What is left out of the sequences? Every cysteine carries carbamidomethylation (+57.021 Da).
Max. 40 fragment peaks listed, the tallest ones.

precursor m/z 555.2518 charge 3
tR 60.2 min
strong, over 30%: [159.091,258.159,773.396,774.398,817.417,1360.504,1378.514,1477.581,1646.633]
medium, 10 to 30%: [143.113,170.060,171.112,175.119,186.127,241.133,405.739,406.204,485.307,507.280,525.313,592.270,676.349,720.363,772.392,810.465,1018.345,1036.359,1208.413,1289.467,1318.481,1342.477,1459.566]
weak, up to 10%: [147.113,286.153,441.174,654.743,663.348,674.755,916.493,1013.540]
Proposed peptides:
- MDASNNDVPGPYEVR | highly likely, 90%
Molecular formula: C69H106N20O26S
Mass error: +1.7 ppm
Bonds covered: 5 of 14
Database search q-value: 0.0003
Observed mass: 1662.734 Da
Residues the ladder does not order: M1-D7, P11-V14
Assigned peaks: y1+ (175.119), y5+ (663.348), y6+ (720.363), y7+ (817.417), y8+ (916.493)

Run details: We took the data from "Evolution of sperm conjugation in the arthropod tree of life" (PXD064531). Experimental condition: organism: Cuerna striata; material: spermatostyles (pooled from several males); extract: SDS-PAGE gel slice, in-gel tryptic digest; fraction: gel slice 3. The protease here was trypsin. Tandem mass spectra were obtained on Orbitrap Fusion Lumos.